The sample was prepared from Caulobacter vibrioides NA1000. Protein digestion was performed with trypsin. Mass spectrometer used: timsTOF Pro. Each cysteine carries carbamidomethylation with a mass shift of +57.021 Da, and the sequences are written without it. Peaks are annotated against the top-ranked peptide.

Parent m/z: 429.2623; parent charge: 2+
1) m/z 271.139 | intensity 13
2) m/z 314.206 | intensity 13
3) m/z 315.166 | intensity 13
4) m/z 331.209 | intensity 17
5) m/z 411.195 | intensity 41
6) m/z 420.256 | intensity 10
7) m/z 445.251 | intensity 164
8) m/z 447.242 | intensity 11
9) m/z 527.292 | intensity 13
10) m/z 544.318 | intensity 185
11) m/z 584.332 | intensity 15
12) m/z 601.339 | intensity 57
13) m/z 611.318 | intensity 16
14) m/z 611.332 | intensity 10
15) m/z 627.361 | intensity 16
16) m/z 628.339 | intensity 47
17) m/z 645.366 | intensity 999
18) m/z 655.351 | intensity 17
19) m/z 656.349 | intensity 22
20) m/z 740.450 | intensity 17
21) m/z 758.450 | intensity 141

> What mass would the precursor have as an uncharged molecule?
Mass (neutral) 856.510 Da, computed as (m/z − 1.00728) × 2.

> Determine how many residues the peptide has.
A total of 8 residues.

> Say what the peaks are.
y3 = 331.209, y4 = 445.251, y5 = 544.318, y6 = 645.366, y7 = 758.450, b3 = 314.206, y5-NH3 = 527.292, y6-H2O = 627.361, y6-NH3 = 628.339, precursor-H2O²⁺ = 420.256, int. VNG = 271.139, int. TVN = 315.166

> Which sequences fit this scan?
VITVNGVR - 0.99

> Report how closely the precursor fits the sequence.
The deviation from the calculated m/z of 429.2638 is -3.5 ppm.

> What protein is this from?
Phosphomannomutase/phosphoglucomutase (CCNA_02347, A0A0H3CAF5), residues 435 to 442.

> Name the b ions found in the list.
b3.